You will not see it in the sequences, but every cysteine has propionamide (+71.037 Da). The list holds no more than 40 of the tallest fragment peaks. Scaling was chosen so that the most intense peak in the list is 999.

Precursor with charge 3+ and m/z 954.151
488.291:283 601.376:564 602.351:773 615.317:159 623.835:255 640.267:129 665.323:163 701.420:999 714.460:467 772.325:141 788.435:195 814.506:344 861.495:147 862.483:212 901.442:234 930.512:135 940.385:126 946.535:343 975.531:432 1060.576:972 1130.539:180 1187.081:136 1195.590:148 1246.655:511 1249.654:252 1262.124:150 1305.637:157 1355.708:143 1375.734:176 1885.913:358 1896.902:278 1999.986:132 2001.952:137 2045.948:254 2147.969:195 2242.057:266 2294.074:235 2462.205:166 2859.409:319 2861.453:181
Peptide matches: {"LVQFLLM(+15.99)NPANDGGQWDMLVNIVEK": "fairly confident"}
Mods: oxidation on M7
Theoretical neutral mass: 2859.4299 Da
Bond coverage: 10 of 24
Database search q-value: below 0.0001
Source protein: Bleomycin hydrolase (BLMH, Q13867)
Protein's organism: Homo sapiens
Measured neutral mass: 2859.431 Da
Order not fixed by the main ion series: L1-F4, P9-Q15, D17-M18, N21-K25
Peak assignments: 488.29 (b4) | 601.38 (b5) | 602.35 (y5) | 615.32 (y10-NH3++) | 623.84 (y10++) | 701.42 (y6) | 714.46 (b6) | 814.51 (y7) | 861.50 (b7) | 975.53 (b8) | 1060.58 (y9) | 1130.54 (y20++) | 1187.08 (y21++) | 1246.66 (y10) | 1885.91 (y17) | 1999.99 (y18) | 2242.06 (b20-NH3)

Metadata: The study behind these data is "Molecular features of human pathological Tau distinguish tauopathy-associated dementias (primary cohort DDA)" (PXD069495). Source species: Homo sapiens. Experimental condition: material: cerebral cortex; clinical group: Alzheimer disease; extract: sarkosyl-insoluble fraction. Enzyme used for proteolysis: trypsin. These spectra were measured on timsTOF Pro.